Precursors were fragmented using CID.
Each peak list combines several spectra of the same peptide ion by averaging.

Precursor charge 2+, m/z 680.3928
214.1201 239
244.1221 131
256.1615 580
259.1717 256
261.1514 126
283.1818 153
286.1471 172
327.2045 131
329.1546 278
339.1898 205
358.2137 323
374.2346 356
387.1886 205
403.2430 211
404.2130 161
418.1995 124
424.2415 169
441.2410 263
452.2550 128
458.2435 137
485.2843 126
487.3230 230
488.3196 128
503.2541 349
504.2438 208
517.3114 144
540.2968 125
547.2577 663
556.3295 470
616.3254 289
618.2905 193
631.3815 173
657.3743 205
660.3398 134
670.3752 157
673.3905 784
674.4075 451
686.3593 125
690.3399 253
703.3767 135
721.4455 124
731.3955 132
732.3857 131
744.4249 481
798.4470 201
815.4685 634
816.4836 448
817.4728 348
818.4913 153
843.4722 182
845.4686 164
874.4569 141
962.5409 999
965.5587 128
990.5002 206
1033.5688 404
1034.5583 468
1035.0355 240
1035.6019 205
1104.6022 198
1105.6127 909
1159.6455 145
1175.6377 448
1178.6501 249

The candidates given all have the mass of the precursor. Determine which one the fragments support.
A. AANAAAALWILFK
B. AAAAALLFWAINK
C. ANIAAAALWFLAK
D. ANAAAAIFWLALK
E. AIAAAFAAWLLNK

Candidate E: AIAAAFAAWLLNK.

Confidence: secure, 99%
Assignments: 261.1514 -> y2, 374.2346 -> y3, 487.3230 -> y4, 673.3905 -> y5, 744.4249 -> y6, 815.4685 -> y7, 962.5409 -> y8, 1033.5688 -> y9, 1104.6022 -> y10, 1175.6377 -> y11, 256.1615 -> b3, 327.2045 -> b4, 616.3254 -> b7, 244.1221 -> y2-17, 798.4470 -> y7-17, 329.1546 -> int. AAW, 488.3196 -> y4 isotope, 816.4836 -> y7 isotope, 1034.5583 -> y9 isotope